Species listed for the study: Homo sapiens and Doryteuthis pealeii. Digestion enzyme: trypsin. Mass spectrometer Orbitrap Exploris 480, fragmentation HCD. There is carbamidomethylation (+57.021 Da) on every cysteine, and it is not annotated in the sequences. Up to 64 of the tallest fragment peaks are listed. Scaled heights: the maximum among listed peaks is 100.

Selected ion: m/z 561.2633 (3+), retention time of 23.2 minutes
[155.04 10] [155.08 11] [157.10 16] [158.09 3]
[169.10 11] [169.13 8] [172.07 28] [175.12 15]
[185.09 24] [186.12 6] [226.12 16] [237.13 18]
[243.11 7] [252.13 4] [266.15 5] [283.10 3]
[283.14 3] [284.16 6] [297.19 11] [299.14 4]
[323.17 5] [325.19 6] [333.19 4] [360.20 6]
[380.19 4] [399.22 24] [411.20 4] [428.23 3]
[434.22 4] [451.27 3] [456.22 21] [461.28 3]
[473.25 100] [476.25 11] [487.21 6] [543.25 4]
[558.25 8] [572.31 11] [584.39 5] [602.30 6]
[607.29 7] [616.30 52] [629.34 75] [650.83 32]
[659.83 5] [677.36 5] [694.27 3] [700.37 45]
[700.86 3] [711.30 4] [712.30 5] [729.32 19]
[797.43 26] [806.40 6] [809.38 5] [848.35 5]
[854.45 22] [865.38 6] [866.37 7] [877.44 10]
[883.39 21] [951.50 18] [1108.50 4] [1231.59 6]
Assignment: SPVPS[+79.9663]EKAESEKSAR
Estimated probability: 0.99
Chemical formula: C66H113N20O29P; Monoisotopic mass: 1680.7720 Da; Bonds covered: 8 of 14; Source protein: Neurofilament protein (NF220, Q25388); Observed mass: 1680.768 Da; Order taken from the database: S1-P2, P4-K7, S10-E11, S13-A14
Matched peaks:
y12-H3PO4²⁺	650.83
b2	185.09
a2	157.10
y1	175.12
y5-H2O	572.31
y8	877.44
b3	284.16
y7	806.40
y11-H3PO4²⁺	602.30
b3-H2O	266.15
y6	677.36
y3	333.19
y4	461.28
y1-NH3	158.09